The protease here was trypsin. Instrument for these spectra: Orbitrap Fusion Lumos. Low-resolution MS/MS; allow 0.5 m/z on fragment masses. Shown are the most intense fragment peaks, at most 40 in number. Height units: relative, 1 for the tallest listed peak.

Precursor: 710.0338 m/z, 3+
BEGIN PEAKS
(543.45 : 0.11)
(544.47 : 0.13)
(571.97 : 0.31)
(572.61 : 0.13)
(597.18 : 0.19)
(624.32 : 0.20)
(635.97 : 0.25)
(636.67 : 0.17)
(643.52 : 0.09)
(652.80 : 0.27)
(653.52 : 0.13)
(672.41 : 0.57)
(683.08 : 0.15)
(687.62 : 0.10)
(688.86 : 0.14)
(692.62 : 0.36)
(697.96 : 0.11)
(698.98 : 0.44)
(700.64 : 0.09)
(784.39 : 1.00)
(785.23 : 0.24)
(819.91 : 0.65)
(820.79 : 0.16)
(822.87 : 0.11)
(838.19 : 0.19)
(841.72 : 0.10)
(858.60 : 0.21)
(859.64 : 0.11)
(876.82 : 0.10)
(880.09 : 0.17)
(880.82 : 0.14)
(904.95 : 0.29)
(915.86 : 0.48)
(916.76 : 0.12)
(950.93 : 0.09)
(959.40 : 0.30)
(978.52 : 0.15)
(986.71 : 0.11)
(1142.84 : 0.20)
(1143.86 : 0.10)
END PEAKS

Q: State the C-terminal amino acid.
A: K, lysine.

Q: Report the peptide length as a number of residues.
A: Number of residues: 19.

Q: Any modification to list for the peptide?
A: Yep: oxidation on M6.

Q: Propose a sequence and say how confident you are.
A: NPSADM[+15.9949]LLKPEELDADLIK [confident, 99%]

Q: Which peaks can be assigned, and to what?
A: 571.97: y10^2+, 635.97: y11^2+, 692.62: y12^2+, 822.87: y14^2+, 880.09: y15^2+, 915.86: y16^2+, 959.40: y17^2+, 672.41: y18^3+